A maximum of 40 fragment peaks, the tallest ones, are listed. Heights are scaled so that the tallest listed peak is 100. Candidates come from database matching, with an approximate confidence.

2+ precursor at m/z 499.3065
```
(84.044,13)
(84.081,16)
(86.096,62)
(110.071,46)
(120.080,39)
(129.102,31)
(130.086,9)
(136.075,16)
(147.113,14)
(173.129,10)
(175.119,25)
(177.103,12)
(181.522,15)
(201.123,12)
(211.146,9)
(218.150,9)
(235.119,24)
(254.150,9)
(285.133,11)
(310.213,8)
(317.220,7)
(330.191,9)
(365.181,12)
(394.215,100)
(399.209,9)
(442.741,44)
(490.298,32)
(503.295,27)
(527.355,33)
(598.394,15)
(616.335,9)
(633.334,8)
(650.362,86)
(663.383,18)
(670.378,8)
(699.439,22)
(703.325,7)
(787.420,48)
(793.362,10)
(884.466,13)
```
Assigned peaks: y1 147.113 | y2 218.150 | y3 317.220 | y5 527.355 | y6 598.394 | y7 699.439 | y1-H2O 129.102 | y1-NH3 130.086 | y2-NH3 201.123 | b7-H2O 663.383 | precursor-H2O 2+ 490.298 | internal PLV 310.213 | Q-NH3 immonium 84.044 | K-NH3 immonium 84.081 | L/I immonium 86.096
Ranked matches:
1) QGITAPLVAK [99%]
Mods: none
Formula: C45H80N12O13
Precursor mass error: +1.7 ppm
Share of listed intensity explained: 33%
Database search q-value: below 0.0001
Source protein: G-patch domain-containing protein (TGME49_214820, A0A125YSV9)
Position in protein: 320-329

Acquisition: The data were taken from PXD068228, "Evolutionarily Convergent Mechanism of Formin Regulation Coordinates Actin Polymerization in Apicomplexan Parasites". Sample: Toxoplasma gondii ME49. Sample conditions: strain: ME49; extract: in-gel tryptic digest. Proteolysis: trypsin. Measured on Orbitrap Eclipse.